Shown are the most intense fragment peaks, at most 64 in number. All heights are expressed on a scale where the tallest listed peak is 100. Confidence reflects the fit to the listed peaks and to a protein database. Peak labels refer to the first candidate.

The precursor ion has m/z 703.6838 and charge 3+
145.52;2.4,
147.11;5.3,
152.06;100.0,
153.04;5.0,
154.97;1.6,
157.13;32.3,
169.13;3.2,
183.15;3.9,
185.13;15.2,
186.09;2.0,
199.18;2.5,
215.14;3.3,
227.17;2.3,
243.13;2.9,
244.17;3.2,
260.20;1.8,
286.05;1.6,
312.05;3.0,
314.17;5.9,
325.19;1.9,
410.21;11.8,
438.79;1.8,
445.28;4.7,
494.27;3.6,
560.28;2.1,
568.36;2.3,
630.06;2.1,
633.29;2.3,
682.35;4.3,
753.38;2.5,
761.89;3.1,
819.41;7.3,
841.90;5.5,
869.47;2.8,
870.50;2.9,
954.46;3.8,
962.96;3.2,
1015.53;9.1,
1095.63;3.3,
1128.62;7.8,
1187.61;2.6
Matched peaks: 147.11 = y1 +K, 260.20 = y2 +I, 445.28 = y4 +AN, 761.89 = y14^2+, 841.90 = y15^2+ +C[+57.0215], 962.96 = y17^2+ +EL, 185.13 = b2 +AL, 314.17 = b3 +E, 157.13 = a2
Best hit: ALELC[+57.0215]PTHADSQNNLANIK, high
Modified residues: carbamidomethylation on C5; Formula: C88H145N27O31S; Explained intensity: 27%; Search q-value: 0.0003; Observed mass: 2108.030 Da

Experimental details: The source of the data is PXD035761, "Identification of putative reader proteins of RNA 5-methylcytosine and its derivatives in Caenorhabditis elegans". The sample under study is from Caenorhabditis elegans. Sample conditions: material: whole worm lysate, RNA bait pulldown; time: gravid adult; medium: NGM plates with E. coli HB101. Enzymatic digestion was performed using trypsin. Source instrument: Q Exactive. Fragment m/z values are singly charged equivalents where a charge could be assigned, and as recorded otherwise.